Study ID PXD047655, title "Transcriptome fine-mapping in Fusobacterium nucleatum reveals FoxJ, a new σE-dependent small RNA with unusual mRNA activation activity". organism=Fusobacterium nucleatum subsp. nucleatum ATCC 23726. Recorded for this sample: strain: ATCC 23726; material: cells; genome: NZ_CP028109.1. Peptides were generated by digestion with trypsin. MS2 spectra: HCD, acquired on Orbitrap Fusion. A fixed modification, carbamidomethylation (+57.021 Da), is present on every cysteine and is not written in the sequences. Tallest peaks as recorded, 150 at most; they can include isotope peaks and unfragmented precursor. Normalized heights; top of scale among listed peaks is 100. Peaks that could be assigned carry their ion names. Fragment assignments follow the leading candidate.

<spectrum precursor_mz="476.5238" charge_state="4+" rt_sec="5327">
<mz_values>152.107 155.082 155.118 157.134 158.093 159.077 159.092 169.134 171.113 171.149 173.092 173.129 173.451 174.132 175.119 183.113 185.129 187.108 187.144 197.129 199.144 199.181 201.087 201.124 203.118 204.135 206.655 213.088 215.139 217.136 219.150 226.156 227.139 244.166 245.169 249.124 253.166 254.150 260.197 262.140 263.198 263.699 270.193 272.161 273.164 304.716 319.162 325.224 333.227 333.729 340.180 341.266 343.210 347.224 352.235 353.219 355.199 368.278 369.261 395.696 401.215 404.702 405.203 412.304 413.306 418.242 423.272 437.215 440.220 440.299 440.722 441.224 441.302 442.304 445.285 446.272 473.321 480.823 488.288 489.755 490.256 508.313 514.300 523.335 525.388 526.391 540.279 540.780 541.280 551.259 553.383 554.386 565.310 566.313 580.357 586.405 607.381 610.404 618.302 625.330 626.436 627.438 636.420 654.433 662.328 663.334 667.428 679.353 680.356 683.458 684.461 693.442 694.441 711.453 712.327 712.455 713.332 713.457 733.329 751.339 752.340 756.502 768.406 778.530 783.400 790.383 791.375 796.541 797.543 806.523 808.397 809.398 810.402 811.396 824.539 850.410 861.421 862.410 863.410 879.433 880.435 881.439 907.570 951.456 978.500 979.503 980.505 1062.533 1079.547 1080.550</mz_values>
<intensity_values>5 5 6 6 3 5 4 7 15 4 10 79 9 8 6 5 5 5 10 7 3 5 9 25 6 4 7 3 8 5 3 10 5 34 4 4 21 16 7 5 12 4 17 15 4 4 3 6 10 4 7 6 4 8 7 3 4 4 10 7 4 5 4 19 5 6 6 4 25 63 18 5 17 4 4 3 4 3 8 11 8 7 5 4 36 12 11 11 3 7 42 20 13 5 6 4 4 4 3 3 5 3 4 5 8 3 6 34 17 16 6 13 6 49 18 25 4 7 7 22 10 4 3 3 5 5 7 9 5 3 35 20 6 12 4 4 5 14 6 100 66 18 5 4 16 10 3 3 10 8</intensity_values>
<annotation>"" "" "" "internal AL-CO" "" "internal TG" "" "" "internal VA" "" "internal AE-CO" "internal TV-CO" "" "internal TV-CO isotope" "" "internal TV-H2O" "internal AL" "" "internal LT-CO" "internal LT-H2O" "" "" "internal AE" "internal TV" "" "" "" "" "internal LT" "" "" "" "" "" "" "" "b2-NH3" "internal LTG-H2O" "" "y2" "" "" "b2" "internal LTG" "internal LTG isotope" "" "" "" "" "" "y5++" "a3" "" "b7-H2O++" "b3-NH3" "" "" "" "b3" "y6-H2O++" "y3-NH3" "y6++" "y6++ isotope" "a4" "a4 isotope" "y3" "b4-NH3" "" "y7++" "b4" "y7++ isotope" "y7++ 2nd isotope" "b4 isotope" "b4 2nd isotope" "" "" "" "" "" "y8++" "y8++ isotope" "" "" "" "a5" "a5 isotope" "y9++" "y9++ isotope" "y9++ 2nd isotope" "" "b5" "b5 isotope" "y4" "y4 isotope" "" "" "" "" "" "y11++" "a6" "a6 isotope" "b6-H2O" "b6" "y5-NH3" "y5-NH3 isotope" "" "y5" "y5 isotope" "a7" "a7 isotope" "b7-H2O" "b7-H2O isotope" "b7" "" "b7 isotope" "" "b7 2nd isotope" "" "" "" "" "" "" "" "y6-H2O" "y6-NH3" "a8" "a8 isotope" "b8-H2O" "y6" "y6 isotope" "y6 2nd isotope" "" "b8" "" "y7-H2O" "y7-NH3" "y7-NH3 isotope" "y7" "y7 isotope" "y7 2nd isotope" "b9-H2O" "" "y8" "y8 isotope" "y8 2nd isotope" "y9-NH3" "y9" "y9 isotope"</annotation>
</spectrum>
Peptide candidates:
#1 LRVALTGLTVAENFRDK, very strong
Chemical formula: C84H143N25O25
Intensity explained: 76%
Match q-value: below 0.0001
Organism: Fusobacterium nucleatum
Order not fixed by the main ion series: L1-R2, D16-K17